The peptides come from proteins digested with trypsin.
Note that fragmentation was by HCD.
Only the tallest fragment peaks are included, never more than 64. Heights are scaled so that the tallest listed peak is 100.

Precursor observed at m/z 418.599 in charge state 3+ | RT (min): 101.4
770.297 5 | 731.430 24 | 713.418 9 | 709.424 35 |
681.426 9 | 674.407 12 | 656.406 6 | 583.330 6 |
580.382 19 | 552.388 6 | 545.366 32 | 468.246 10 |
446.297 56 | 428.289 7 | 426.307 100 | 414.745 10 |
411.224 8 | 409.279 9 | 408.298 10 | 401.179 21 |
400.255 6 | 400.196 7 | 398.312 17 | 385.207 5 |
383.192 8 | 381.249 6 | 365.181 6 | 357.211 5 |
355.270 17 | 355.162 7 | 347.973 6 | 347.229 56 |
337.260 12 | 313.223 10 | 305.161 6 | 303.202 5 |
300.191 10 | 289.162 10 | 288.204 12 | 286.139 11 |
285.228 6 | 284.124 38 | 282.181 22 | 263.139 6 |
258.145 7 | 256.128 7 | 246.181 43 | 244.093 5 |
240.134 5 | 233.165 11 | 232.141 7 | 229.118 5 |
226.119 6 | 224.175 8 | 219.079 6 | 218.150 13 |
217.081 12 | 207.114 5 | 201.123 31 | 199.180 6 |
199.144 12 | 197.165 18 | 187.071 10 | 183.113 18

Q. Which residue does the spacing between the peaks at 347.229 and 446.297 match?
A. The residue matching the gap of 99.068 is valine (V), residue mass 99.068.

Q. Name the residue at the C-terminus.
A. K, lysine.

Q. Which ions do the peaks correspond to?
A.
246.18 → y2+
347.23 → y3+
446.30 → y4+
545.37 → y5+
674.41 → y6+
731.43 → y7+
414.75 → y8++
355.27 → b3+
426.31 → b4+
580.38 → b6+
709.42 → b7+
428.29 → y4-H2O+
713.42 → y7-H2O+
357.21 → y7-H2O++
224.18 → b2-H2O+
337.26 → b3-H2O+
408.30 → b4-H2O+
409.28 → b4-NH3+
282.18 → b6-NH3++
398.31 → a4+
552.39 → a6+
681.43 → a7+
183.11 → internal-VT-H2O
187.07 → internal-GE
199.14 → internal-VV
201.12 → internal-VT
226.12 → internal-APG
229.12 → internal-EV
284.12 → internal-PGE
286.14 → internal-GEV
300.19 → internal-VVT
355.16 → internal-APGE
383.19 → internal-PGEV
385.21 → internal-GEVV

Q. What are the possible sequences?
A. KLLAPGEVVTVK (prob. 99%)

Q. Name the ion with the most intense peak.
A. The ion b4+ accounts for m/z 426.307: the first 4 residues (KLLA), charge 1+.